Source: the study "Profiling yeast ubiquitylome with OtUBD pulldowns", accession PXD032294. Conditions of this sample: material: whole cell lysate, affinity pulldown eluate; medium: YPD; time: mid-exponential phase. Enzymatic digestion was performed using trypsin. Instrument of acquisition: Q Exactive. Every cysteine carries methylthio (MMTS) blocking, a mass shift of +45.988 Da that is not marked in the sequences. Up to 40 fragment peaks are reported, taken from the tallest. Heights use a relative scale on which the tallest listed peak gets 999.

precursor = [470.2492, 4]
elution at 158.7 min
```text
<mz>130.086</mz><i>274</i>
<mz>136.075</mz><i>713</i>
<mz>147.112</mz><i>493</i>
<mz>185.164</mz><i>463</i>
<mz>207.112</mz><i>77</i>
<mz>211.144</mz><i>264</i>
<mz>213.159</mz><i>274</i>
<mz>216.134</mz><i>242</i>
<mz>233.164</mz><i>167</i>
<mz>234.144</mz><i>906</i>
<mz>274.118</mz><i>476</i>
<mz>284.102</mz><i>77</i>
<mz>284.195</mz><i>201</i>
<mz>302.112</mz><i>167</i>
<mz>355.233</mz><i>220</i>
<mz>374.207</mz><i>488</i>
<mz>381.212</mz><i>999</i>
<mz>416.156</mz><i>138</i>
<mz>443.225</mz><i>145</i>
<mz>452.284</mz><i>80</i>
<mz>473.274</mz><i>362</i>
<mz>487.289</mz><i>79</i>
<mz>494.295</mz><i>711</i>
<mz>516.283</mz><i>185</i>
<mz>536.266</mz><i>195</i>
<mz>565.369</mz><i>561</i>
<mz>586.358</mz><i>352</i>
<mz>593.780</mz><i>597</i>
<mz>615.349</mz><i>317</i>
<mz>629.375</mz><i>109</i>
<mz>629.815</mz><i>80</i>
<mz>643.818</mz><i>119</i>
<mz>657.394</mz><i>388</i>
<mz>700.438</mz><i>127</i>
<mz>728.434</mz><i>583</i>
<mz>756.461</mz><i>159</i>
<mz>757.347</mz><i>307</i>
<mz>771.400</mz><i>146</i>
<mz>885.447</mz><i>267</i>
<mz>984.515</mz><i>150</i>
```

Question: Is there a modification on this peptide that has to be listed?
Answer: No, nothing to report.

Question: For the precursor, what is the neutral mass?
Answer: Computed: 1876.968 Da. Method: (m/z − 1.00728) × 4.

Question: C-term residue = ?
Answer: K, lysine.

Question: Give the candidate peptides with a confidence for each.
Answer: DWKDLLHYDVVIFSK
ID confidence: 99%

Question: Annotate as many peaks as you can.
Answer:
| m/z | ion |
|---|---|
| 130.086 | y1-NH3 |
| 136.075 | immonium Y |
| 147.112 | y1 |
| 185.164 | internal VI-CO |
| 213.159 | internal VI |
| 216.134 | y2-H2O |
| 234.144 | y2 |
| 274.118 | a2 |
| 284.102 | b2-H2O |
| 302.112 | b2 |
| 381.212 | y3 |
| 416.156 | internal HYD |
| 494.295 | y4 |
| 536.266 | b8²⁺ |
| 593.780 | b9²⁺ |
| 771.400 | b6 |

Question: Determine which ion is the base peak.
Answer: The peak at m/z 381.212 comes from y3, that is, the last 3 residues (FSK), charge 1+.

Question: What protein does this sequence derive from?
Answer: Arrestin-related trafficking adapter 6 (ALY1, P36117), residues 346 to 360.

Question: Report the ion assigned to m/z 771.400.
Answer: The ion at m/z 771.400 is b6, corresponding to the first 6 residues (DWKDLL), charge 1+.

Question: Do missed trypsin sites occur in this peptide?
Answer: 1 found, after K3.